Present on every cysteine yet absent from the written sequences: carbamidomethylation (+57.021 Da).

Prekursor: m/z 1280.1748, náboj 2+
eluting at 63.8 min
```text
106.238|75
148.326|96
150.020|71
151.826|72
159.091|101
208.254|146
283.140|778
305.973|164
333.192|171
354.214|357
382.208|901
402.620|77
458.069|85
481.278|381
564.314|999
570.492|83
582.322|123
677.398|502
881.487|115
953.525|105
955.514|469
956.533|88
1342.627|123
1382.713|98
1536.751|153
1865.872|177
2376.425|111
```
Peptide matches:
1. (+26)-AGQVVTIWAAGAGATHSPPTDLVWK	possible
Neutral mass: 2558.335 Da
Annotated peaks:
333.192 → y2
955.514 → y8
283.140 → b3
382.208 → b4
481.278 → b5
582.322 → b6
881.487 → b8
564.314 → b6-H2O
677.398 → b7-H2O
354.214 → a4
159.091 → imm(W)

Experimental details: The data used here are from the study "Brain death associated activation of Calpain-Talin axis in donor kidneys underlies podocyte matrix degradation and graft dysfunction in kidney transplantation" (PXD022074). The sample under study is from Homo sapiens. Experimental condition: run type: fraction series; material: kidney cortex biopsy, pooled; fraction: gel slice 11. Proteins were subjected to digestion with trypsin. MS used: Q Exactive HF.